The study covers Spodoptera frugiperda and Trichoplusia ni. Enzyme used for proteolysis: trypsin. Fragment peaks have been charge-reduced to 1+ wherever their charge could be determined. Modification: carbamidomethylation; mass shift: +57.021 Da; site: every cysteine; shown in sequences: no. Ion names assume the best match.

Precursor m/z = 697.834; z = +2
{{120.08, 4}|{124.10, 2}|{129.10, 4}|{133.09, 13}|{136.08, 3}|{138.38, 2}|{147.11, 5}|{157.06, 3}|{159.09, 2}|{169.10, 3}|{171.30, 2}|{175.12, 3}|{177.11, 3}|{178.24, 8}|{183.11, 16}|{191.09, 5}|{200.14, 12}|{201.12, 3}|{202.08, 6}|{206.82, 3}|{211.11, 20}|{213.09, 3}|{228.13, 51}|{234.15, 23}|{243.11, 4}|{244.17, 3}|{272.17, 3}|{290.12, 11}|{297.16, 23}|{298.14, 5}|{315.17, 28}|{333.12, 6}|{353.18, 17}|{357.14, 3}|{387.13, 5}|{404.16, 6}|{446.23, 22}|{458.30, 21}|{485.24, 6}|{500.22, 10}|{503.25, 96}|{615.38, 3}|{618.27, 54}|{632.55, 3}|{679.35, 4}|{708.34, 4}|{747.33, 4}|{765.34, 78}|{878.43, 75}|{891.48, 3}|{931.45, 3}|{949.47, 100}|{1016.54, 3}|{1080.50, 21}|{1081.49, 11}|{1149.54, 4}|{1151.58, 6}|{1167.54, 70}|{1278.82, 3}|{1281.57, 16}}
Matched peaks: 147.11 is y1 | 234.15 is y2 | 446.23 is y4 | 503.25 is y5 | 618.27 is y6 | 765.34 is y7 | 878.43 is y8 | 949.47 is y9 | 1080.50 is y10 | 1167.54 is y11 | 1281.57 is y12 | 228.13 is b2 | 315.17 is b3 | 129.10 is y1-H2O | 485.24 is y5-H2O | 747.33 is y7-H2O | 211.11 is b2-NH3 | 297.16 is b3-H2O | 298.14 is b3-NH3 | 500.22 is b5-NH3 | 200.14 is a2 | 202.08 is internal NS | 213.09 is internal PD | 290.12 is internal SMA | 333.12 is internal NSM | 357.14 is internal GPDS | 404.16 is internal NSMA | 120.08 is imm(F)
Top hit: LNSMALFDGPDSK
Conf.: firm
Could also be: none in contention
Formula: C60H95N15O21S
Theoretical neutral mass: 1393.6548 Da
Explained intensity: 81%
Bond coverage: 11 of 12
Order taken from the database: P10-D11